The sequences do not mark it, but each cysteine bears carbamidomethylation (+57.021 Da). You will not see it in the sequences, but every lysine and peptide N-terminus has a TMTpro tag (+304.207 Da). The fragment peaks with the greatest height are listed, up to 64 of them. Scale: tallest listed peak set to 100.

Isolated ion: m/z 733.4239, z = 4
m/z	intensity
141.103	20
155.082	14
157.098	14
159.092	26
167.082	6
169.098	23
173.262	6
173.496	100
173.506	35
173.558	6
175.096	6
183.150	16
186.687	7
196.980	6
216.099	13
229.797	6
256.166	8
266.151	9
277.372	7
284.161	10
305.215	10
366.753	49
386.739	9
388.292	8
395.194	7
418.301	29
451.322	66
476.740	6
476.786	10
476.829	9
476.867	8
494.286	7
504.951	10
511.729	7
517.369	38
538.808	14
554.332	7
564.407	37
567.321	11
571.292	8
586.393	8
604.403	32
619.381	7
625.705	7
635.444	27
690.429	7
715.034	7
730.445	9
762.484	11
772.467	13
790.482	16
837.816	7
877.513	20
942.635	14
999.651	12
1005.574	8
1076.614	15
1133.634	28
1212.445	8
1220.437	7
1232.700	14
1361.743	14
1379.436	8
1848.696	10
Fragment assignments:
internal-PA-CO: 141.103
internal-GP: 155.082
internal-GV: 157.098
imm(W): 159.092
internal-PA: 169.098
internal-SQ: 216.099
internal-PSV-H2O: 266.151
internal-PSV: 284.161
whole tag: 305.215
y4²⁺: 366.753
b1: 418.301
y1: 451.322
b2: 517.369
y2: 564.407
internal-PSVMGV: 571.292
b3-H2O: 586.393
b3: 604.403
y3: 635.444
a4: 762.484
b4-H2O: 772.467
b4: 790.482
b5: 877.513
y6: 942.635
y7: 999.651
b6: 1005.574
b7: 1076.614
b8: 1133.634
b9: 1232.700
b10: 1361.743
Assignment: IVSWSQAGVEPSVMGVGPIPAIK (99%)
Modifications: only the fixed ones | Elemental formula: C122[13C]14H222N28[15N]4O36S | Intensity explained: 60% | Residues whose order the peaks leave open: P11-V16, P18-I19

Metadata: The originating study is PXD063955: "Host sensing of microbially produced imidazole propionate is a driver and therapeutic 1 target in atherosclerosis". Organism: Mus musculus. Cleaved with trypsin. The mass spectrometer used was Orbitrap Fusion, with HCD as the fragmentation method.